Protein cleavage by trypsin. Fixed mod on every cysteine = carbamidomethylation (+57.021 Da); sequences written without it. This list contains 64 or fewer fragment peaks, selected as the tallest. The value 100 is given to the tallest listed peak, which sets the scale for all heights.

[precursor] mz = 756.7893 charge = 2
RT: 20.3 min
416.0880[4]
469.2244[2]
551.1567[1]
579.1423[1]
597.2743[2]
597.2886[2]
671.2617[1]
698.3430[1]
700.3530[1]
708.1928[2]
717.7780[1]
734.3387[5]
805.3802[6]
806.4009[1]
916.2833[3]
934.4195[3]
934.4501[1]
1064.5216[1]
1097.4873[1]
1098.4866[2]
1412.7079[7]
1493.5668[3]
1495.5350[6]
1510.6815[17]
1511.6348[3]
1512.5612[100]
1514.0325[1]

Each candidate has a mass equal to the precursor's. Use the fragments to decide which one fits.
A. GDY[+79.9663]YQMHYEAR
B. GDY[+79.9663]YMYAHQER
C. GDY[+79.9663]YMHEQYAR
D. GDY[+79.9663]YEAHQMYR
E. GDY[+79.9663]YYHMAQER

The answer is D. b and y ions with a match: 4 for A, 4 for B, 4 for C, 10 for D and 4 for E.

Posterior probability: 0.99
Labelled peaks: y3 +MYR 469.2244, y4 +Q 597.2743, y5 +H 734.3387, y6 +A 805.3802, y7 +E 934.4195, y8 +Y 1097.4873, b3 +GDY[+79.9663] 416.0880, b4 +Y 579.1423, b5 +E 708.1928, b7 +AH 916.2833, a4 551.1567, prec 1512.5612